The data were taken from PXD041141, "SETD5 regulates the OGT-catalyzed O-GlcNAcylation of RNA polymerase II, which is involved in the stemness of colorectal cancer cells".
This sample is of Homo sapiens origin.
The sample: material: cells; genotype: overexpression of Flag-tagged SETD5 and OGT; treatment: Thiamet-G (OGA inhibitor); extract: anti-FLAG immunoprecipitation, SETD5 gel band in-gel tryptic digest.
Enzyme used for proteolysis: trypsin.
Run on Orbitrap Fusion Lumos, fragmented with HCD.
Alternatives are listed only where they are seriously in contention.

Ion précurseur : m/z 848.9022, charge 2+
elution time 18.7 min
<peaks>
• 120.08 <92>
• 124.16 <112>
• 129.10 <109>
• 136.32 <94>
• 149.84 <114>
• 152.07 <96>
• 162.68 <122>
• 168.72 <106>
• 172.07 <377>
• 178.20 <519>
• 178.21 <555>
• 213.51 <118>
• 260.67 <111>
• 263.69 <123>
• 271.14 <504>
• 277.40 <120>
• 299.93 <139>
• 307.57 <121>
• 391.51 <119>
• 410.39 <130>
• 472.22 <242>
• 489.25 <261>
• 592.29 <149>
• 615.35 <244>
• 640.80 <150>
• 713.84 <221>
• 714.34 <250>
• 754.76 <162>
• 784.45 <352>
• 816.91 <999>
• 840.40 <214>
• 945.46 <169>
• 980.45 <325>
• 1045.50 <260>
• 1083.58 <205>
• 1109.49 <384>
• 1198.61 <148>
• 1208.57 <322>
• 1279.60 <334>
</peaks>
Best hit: GNVFAVEAENREM[Oxidation]SK
Probability: 90%
Next best: none in contention
Modified residues: oxidation on M13 | Molecular formula: C70H113N21O26S | Intensity explained: 53% | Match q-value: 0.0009 | Taxon: Homo sapiens | Precursor neutral mass: 1695.790 Da | Order taken from the database: G1-N2, A8-K15
Labelled peaks: 816.91: p-CH4SO^2; 271.14: b3; 1109.49: y9; 172.07: b2; 1279.60: y11; 980.45: y8; 1208.57: y10; 489.25: b5; 1045.50: y9-CH4SO; 714.34: y12^2+i; 472.22: b5-NH3; 713.84: y12^2; 840.40: p-NH3^2; 129.10: y1-H2O; 120.08: immonium F